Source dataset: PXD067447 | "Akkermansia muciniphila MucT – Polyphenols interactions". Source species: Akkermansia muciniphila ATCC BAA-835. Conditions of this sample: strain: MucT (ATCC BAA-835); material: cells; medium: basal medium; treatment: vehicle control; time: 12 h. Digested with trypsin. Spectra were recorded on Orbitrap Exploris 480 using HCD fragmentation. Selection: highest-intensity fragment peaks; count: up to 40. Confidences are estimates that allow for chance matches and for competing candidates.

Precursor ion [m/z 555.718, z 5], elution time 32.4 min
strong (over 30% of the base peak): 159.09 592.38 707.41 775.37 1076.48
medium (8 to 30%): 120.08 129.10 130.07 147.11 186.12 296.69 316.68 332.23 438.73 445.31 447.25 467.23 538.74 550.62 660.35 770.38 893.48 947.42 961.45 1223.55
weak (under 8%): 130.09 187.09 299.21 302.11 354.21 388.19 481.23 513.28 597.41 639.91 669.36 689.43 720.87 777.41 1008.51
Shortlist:
1. TWKPLGPETAGMQVAWKAPKPVLLR | 60%
Matched peaks:
y5	597.41
y5^2+	299.21
y11^2+	639.91
b4	513.28
Imm-W	159.09
Probable second peptide in the scan: GGIREFDWDFIGKK, charge 3, m/z 556.62; its peaks: y1 147.11, y3 332.23, y4 445.31, y5 592.38, b6 660.35, y6 707.41, b7 775.37, b8 961.45, y8 1008.51, b9 1076.48, b10 1223.55